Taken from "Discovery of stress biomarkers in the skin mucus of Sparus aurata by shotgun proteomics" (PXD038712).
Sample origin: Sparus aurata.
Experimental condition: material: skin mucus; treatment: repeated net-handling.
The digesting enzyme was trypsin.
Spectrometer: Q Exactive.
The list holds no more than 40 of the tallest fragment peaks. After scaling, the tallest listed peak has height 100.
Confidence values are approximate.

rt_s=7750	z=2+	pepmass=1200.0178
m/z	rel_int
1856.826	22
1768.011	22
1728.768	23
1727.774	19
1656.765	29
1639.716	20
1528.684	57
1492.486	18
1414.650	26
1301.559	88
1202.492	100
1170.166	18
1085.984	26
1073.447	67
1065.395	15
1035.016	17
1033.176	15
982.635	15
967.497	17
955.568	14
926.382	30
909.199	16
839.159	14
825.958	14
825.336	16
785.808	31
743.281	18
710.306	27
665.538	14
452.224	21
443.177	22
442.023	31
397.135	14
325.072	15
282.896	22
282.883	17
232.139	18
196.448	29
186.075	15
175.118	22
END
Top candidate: DNPSEEAQNLVEFTDEEGYGR (very strong)
Mods: none
Error: +0.6 ppm
Bonds covered: 14 of 20
Protein: Splicing factor 3a, subunit 3 (SF3A3, A0A671W3R5)
Location: 118-138
Protein's organism: Sparus aurata
Neutral mass: 2398.021 Da
Residues whose order the peaks leave open: D1-E5, G18-Y19
Fragment ions: 1202.49 (y10), 1301.56 (y11), 1073.45 (y9), 1528.68 (y13), 926.38 (y8), 710.31 (y6), 1414.65 (y12), 1728.77 (y15 M+1), 175.12 (y1), 1856.83 (y16), 443.18 (internal-PSEE), 452.22 (y4), 1639.72 (y14-NH3), 1727.77 (y15), 743.28 (b7), 232.14 (y2), 825.34 (y7), 397.14 (b4-NH3)